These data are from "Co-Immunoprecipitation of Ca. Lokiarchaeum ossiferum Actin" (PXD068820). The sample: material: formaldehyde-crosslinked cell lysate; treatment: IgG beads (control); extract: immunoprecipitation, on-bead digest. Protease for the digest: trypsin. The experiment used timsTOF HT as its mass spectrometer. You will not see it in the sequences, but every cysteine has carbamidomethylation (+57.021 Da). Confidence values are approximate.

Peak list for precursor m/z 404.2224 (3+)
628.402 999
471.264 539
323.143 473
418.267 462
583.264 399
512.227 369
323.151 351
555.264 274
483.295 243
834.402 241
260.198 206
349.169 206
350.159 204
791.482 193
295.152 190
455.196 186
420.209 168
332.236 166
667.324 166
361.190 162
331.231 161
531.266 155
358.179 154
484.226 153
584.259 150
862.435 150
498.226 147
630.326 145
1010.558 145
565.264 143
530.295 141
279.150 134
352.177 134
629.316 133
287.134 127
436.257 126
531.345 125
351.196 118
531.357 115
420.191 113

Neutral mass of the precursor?
In daltons, 1209.645, from (m/z − 1.00728) × 3.

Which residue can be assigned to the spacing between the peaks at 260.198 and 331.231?
Gap of 71.033 observed, consistent with residue mass 71.037 for alanine (A).

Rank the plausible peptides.
AGGHPYPISAIK
Probability correct: 99%

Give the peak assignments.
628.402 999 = y6
471.264 539 = ?
323.143 473 = b4
418.267 462 = y4
583.264 399 = b6
512.227 369 = ?
323.151 351 = ?
555.264 274 = a6
483.295 243 = ?
834.402 241 = ?
260.198 206 = y2
349.169 206 = ?
350.159 204 = ?
791.482 193 = y7
295.152 190 = a4
455.196 186 = ?
420.209 168 = ?
332.236 166 = ?
667.324 166 = ?
361.190 162 = ?
331.231 161 = y3
531.266 155 = ?
358.179 154 = ?
484.226 153 = ?
584.259 150 = ?
862.435 150 = b9-H2O
498.226 147 = ?
630.326 145 = ?
1010.558 145 = ?
565.264 143 = ?
530.295 141 = ?
279.150 134 = ?
352.177 134 = ?
629.316 133 = ?
287.134 127 = ?
436.257 126 = y8-NH3^2
531.345 125 = y5
351.196 118 = ?
531.357 115 = ?
420.191 113 = b5

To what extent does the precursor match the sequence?
Referenced to the computed m/z of 404.2241, the error is -4.3 ppm.

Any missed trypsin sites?
No.

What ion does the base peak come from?
That peak, m/z 628.402, is y6: the last 6 residues (PISAIK), charge 1+.

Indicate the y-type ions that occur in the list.
y2, y3, y4, y5, y6 and y7.